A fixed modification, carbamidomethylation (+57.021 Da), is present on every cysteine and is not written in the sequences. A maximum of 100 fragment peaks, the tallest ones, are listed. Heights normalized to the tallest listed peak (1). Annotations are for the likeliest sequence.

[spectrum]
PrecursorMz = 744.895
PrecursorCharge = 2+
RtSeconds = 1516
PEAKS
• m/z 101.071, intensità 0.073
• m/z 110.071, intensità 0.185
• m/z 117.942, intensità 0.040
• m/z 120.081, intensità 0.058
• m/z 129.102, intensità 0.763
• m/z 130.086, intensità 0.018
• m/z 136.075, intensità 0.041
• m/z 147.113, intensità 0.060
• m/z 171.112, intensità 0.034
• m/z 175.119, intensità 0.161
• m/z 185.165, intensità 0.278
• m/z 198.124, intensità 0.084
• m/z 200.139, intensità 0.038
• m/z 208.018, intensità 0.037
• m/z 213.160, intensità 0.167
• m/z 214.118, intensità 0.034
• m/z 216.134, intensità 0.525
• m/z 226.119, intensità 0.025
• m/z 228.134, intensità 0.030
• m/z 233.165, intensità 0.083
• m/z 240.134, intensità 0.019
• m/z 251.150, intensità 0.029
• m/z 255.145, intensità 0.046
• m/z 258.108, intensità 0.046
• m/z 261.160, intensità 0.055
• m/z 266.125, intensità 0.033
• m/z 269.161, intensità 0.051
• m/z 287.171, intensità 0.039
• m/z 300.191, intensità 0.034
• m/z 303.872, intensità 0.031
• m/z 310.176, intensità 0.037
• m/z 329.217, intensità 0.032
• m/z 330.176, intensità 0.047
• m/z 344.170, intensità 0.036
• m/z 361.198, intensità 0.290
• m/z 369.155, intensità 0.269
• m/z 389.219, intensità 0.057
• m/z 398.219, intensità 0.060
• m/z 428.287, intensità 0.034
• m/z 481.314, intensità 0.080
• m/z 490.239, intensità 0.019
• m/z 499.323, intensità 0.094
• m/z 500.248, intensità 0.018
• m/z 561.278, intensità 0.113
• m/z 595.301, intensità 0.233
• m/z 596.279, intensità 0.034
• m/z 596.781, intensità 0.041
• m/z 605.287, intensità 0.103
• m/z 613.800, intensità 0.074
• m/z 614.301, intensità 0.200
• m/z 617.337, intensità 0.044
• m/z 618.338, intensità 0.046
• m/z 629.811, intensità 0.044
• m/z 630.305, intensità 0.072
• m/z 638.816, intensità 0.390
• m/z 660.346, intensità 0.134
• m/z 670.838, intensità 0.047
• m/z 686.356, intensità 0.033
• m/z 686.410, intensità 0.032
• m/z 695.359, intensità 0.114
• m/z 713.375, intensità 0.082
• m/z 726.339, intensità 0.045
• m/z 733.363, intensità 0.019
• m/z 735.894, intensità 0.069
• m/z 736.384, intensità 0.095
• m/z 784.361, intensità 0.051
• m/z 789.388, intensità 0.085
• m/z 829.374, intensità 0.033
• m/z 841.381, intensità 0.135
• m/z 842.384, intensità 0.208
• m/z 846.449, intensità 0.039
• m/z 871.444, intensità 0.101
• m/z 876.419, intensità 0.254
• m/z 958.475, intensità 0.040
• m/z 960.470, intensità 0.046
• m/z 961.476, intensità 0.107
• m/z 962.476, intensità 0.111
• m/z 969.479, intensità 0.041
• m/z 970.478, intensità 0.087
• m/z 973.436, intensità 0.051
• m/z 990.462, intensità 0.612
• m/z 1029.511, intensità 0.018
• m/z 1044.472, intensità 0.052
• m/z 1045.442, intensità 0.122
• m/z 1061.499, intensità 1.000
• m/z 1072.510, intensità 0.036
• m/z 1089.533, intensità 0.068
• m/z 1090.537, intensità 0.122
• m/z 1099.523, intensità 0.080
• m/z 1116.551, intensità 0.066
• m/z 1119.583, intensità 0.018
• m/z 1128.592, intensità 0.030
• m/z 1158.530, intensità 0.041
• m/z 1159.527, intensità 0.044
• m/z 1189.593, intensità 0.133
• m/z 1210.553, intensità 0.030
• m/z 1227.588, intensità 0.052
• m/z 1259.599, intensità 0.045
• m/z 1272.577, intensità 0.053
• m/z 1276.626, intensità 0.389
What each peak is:
  175.12 y1
  361.20 y2
  490.24 y3
  561.28 y4
  660.35 y5
  789.39 y6
  876.42 y7
  990.46 y8
  1061.50 y9
  1189.59 y10
  595.30 y10++
  1276.63 y11
  638.82 y11++
  695.36 y12++
  213.16 b2
  300.19 b3
  428.29 b4
  499.32 b5
  1128.59 b11
  344.17 y2-NH3
  973.44 y8-NH3
  1044.47 y9-NH3
  1259.60 y11-NH3
  629.81 y11-H2O++
  630.31 y11-NH3++
  686.36 y12-H2O++
  481.31 b5-H2O
  185.17 a2
  735.89 precursor-H2O++
  736.38 precursor-NH3++
  171.11 int VA
  198.12 int SK-H2O
  200.14 int KA
  216.13 int SK
  269.16 int SKA-H2O
  287.17 int SKA
  329.22 int LSK
Sequences that fit: {"VLSKANSEVAQ[Deamidated]WR": "99%"}
Modified residues: deamidation on Q11; Formula: C65H105N19O21; Calculated mass: 1487.7732 Da; Share of listed intensity explained: 56%; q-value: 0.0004; Order not shown by the fragments: none

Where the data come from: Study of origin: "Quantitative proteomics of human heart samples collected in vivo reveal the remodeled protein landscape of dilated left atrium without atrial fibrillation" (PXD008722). Organism of origin: Homo sapiens. Tissue homogenized, TCA precipitated, reduced/alkylated, Lys-C/trypsin in-solution digest, C18 SepPak desalting, high-pH reversed-phase prefractionation into 12 fractions; nano-LC C18 1 h gradient, Q Exactive HF, positive ESI, data-dependent Top12 HCD. Sample conditions: material: right atrium biopsy; clinical group: mitral valve regurgitation; fraction: 10. The protein sample was treated with trypsin for digestion. Fragmentation type: HCD.